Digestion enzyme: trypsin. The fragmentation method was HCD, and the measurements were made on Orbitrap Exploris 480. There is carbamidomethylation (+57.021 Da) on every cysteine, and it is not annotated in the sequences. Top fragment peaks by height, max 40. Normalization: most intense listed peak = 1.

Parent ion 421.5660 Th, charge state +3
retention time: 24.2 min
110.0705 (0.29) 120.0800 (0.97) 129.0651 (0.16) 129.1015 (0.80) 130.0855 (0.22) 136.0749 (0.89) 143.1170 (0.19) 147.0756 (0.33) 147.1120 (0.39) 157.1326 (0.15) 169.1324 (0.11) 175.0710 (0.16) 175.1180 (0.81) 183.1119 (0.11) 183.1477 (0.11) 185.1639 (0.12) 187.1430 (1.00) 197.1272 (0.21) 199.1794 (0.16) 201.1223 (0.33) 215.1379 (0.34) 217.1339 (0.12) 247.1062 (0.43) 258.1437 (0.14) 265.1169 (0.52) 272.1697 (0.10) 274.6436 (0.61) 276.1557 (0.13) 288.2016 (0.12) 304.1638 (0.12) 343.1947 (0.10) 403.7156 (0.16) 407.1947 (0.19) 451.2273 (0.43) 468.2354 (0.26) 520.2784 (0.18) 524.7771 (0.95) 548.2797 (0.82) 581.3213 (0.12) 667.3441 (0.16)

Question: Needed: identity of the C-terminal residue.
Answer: R (arginine).

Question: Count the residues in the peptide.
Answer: 10 residues long.

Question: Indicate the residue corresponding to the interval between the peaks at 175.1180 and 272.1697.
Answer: Subtraction gives 97.0517, which matches the residue mass of proline (P) (97.0528).

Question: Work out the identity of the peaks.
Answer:
- 175.1180: y1 +R
- 272.1697: y2 +P
- 403.7156: y6(2+)
- 468.2354: y7(2+) +E
- 524.7771: y8(2+) +L
- 581.3213: y9(2+) +L
- 215.1379: b2 +TL
- 197.1272: b2-H2O
- 187.1430: a2
- 136.0749: Y immonium

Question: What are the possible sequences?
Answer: TLLEQYSRPR
Match confidence: 0.99

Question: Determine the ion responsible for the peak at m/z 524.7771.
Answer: The ion y8(2+) accounts for m/z 524.7771: the last 8 residues (LEQYSRPR), charge 2+.